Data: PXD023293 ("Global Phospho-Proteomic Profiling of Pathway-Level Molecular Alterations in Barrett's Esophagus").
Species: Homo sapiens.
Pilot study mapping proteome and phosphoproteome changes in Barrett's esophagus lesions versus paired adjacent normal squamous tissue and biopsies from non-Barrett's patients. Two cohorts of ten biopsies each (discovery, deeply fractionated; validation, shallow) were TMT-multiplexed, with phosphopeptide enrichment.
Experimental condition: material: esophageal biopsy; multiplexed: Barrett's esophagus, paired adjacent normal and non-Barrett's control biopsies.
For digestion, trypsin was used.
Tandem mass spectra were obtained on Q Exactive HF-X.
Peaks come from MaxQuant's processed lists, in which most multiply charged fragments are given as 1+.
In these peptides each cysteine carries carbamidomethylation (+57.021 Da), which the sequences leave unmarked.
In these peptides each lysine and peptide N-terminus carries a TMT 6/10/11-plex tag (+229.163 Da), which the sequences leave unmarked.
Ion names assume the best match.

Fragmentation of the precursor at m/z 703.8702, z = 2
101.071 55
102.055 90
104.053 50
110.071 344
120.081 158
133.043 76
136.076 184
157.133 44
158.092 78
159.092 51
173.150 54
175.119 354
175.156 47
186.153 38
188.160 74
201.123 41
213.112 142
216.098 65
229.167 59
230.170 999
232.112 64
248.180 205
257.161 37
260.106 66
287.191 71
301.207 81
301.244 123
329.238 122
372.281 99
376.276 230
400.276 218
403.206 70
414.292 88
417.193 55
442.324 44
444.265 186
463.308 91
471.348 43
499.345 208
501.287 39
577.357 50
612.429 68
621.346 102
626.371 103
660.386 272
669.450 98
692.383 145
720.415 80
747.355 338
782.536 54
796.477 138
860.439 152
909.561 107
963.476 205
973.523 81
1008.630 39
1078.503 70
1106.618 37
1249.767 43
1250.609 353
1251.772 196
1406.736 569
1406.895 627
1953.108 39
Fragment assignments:
y1+ +R 175.119
y5+ 660.386
y8+ +GMD 963.476
y9+ +D 1078.503
b1+ +V 329.238
b2+ +D 444.265
b3+ +G 501.287
b5+ +MD 747.355
b6+ +I 860.439
b7+ +L 973.523
y1-NH3+ 158.092
y2-NH3+ 257.161
y3-NH3+ 417.193
a1+ 301.244
parent+ 1406.736
imm. M 104.053
imm. C(cam) 133.043
intact tag 230.170
Putative peptide: VDGMDILCVR
Confidence: 99%
PTMs: only the fixed ones | Theoretical neutral mass: 1405.7260 Da | Error: -0.1 ppm | Share of listed intensity explained: 42% | Species: Homo sapiens | Observed mass: 1405.726 Da